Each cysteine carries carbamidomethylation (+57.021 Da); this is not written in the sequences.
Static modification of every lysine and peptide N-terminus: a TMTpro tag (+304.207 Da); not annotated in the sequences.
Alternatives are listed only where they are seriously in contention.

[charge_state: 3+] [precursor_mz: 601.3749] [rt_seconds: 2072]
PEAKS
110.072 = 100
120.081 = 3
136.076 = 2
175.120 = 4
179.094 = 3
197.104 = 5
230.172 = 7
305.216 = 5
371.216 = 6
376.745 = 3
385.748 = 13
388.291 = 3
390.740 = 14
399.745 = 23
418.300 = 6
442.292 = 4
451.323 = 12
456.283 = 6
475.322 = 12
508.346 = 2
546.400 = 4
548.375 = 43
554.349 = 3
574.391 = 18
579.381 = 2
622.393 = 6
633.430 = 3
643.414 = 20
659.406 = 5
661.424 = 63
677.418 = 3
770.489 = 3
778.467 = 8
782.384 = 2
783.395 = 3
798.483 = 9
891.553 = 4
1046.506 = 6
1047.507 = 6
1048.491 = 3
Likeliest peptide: LGVSHIITEPK (secure)
Precursor error: +3.9 ppm; Matched intensity: 82%; Bond coverage: 10 of 10; Source protein: HECT domain E3 ubiquitin protein ligase 4 (Hectd4, E9Q2E4); Protein positions: 640-650; Taxon: Mus musculus; Measured neutral mass: 1801.103 Da; Order taken from the database: none
Ions assigned:
H immonium: 110.072
whole tag: 305.216
b5-H2O++: 390.740
b5++: 399.745
b1+: 418.300
y1+: 451.323
b6++: 456.283
b2+: 475.322
a3+: 546.400
y2+: 548.375
b8-H2O++: 554.349
b3+: 574.391
a4+: 633.430
b4-H2O+: 643.414
y3-H2O+: 659.406
b4+: 661.424
y3+: 677.418
a5+: 770.489
y4+: 778.467
b5+: 798.483
y5+: 891.553

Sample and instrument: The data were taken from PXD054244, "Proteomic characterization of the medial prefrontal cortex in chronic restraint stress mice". Taxonomy: Mus musculus. Sample conditions: material: medial prefrontal cortex. The digesting enzyme was trypsin. Instrument = Orbitrap Fusion Lumos.